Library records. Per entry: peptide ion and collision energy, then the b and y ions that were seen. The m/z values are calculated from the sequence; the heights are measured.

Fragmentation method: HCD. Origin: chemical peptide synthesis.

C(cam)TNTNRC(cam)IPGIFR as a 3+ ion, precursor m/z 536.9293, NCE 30
#1 [1020.435,5] b8
#2 [907.351,11] b7
#3 [747.320,2] b6
#4 [724.875,21] y12(2+)
#5 [674.351,59] y11(2+)
#6 [617.330,16] y10(2+)
#7 [589.346,100] y5
#8 [566.806,7] y9(2+)
#9 [510.721,2] b8(2+)
#10 [509.784,2] y8(2+)
#11 [492.293,13] y4
#12 [454.179,17] b7(2+)
#13 [435.271,2] y3
#14 [374.164,3] b6(2+)
#15 [322.187,4] y2
#16 [295.176,22] y5(2+)
#17 [262.086,9] b2
#18 [175.119,7] y1

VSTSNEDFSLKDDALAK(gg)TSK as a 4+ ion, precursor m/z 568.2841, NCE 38
#1 [1390.754,4] y12
#2 [1303.722,3] y11
#3 [1190.638,14] y10
#4 [1062.543,31] y9
#5 [991.987,11] y17(2+)
#6 [948.471,13] y16(2+)
#7 [947.516,12] y8
#8 [891.449,7] y15(2+)
#9 [832.489,14] y7
#10 [826.928,12] y14(2+)
#11 [769.415,12] y13(2+)
#12 [761.452,25] y6
#13 [733.300,3] b7
#14 [695.880,14] y12(2+)
#15 [652.364,5] y11(2+)
#16 [648.367,100] y5
#17 [618.273,4] b6
#18 [595.822,12] y10(2+)
#19 [577.330,65] y4
#20 [489.230,2] b5
#21 [381.229,4] y6(2+)
#22 [335.193,66] y3
#23 [324.687,5] y5(2+)
#24 [289.169,2] y4(2+)
#25 [234.145,27] y2
#26 [187.108,27] b2
#27 [147.113,22] y1

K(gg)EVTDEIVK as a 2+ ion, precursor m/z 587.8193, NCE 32
#1 [1028.526,10] b8
#2 [932.494,48] y8
#3 [929.457,23] b7
#4 [816.373,29] b6
#5 [803.451,100] y7
#6 [704.383,48] y6
#7 [687.331,11] b5
#8 [603.335,9] y5
#9 [488.308,16] y4
#10 [471.256,23] b3
#11 [372.188,21] b2
#12 [359.265,9] y3
#13 [246.181,35] y2
#14 [147.113,59] y1

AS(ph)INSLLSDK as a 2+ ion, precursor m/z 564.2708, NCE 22
#1 [1056.497,4] y9
#2 [889.499,25] y8
#3 [779.370,3] b7
#4 [776.415,100] y7
#5 [662.372,49] y6
#6 [575.340,21] y5
#7 [553.202,2] b5
#8 [466.170,7] b4
#9 [462.256,43] y4
#10 [445.253,6] y8(2+)
#11 [388.711,6] y7(2+)
#12 [352.127,3] b3
#13 [349.172,57] y3
#14 [262.140,11] y2
#15 [239.043,18] b2
#16 [147.113,7] y1

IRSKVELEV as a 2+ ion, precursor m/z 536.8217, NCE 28
#1 [955.557,11] b8
#2 [826.515,44] b7
#3 [803.451,4] y7
#4 [713.430,52] b6
#5 [584.388,17] b5
#6 [489.255,2] y4
#7 [485.319,8] b4
#8 [478.282,100] b8(2+)
#9 [413.761,39] b7(2+)
#10 [360.213,6] y3
#11 [357.224,11] b3
#12 [270.192,5] b2
#13 [247.129,10] y2
#14 [118.086,7] y1